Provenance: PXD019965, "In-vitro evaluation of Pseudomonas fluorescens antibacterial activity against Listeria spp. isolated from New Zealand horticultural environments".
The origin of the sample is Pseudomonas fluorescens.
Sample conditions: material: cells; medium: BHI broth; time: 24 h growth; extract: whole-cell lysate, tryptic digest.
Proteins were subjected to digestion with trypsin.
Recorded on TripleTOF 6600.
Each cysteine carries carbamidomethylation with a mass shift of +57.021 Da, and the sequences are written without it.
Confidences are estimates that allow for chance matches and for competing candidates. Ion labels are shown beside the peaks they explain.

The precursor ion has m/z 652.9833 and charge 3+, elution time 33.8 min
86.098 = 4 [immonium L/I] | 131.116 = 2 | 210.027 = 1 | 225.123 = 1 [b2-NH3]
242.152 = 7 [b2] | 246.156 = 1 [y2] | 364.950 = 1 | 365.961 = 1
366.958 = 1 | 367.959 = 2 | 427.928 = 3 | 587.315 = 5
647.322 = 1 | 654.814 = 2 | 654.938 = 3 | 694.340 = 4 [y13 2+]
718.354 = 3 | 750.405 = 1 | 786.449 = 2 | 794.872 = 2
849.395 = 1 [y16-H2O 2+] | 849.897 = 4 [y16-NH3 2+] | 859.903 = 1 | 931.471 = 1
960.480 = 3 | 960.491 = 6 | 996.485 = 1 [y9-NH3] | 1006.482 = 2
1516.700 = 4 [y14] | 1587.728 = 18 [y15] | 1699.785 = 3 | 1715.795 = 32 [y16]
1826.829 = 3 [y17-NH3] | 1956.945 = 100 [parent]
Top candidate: LQQAETDSAPRDAQAEAR [highly likely]
Elemental formula: C78H129N27O32; Monoisotopic mass: 1955.9297 Da; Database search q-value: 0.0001; Observed mass: 1955.928 Da; Residues the ladder does not order: L1-Q2, T6-E16, A17-R18